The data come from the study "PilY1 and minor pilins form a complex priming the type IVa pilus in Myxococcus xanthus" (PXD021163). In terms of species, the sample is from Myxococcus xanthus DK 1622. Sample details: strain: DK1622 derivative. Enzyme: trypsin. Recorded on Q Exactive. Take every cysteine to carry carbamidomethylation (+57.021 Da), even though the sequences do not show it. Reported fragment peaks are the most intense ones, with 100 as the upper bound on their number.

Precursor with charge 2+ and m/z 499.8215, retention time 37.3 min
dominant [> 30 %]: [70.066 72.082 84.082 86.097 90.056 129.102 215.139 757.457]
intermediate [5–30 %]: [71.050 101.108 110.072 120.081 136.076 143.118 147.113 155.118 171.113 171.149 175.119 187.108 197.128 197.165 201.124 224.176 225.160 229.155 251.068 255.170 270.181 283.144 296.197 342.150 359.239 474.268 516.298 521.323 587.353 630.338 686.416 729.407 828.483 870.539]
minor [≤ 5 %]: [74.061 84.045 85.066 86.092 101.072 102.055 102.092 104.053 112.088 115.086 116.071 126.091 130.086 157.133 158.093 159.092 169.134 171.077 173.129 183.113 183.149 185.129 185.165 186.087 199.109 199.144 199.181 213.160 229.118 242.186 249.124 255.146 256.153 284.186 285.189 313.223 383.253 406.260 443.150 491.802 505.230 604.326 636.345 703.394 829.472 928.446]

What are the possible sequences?
KLAVLDALR (very high)

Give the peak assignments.
72.08 imm(V), 84.08 imm(K-17), 86.10 imm(L/I), 101.11 a1, 112.09 imm(R-17), 158.09 y1-17, 175.12 y1, 224.18 b2-18, 225.16 b2-17, 242.19 b2, 296.20 b3-17, 313.22 b3, 359.24 y3, 474.27 y4, 587.35 y5, 686.42 y6, 757.46 y7, 870.54 y8